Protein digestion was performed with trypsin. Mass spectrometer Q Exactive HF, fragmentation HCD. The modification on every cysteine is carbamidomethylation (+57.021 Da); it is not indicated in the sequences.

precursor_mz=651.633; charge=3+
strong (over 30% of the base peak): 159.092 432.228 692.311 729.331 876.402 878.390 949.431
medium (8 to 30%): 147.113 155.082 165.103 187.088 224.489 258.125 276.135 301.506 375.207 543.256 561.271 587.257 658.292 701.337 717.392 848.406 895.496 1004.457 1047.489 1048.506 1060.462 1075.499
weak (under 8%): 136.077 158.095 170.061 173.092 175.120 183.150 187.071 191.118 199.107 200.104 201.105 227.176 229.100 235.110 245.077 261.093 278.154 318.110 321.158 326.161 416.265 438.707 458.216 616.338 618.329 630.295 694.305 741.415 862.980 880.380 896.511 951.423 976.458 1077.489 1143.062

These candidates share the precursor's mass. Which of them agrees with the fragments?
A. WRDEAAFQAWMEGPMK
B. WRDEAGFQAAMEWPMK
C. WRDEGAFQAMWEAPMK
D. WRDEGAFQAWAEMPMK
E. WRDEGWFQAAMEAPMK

(A)
In terms of matched b and y ions, the counts are 17 for A, 6 for B, 5 for C, 5 for D and 7 for E.

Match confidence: confident, 99%
Matched peaks:
  147.113 y1
  155.082 internal-GP
  159.092 Imm-W
  187.071 internal-EG
  200.104 internal-QA
  201.105 internal-PM-CO
  229.100 internal-PM
  245.077 internal-DE
  258.125 internal-AW
  261.093 internal-ME
  276.135 internal-FQ
  278.154 y2
  318.110 internal-MEG
  326.161 b2-NH3
  375.207 y3
  432.228 y4
  438.707 b7^2+
  458.216 b3
  543.256 y5-H2O
  561.271 y5
  587.257 b4
  658.292 b5
  692.311 y6
  701.337 a6
  729.331 b6
  848.406 a7
  876.402 b7
  878.390 y7
  949.431 y8
  1004.457 b8
  1060.462 y9-NH3
  1075.499 b9
  1077.489 y9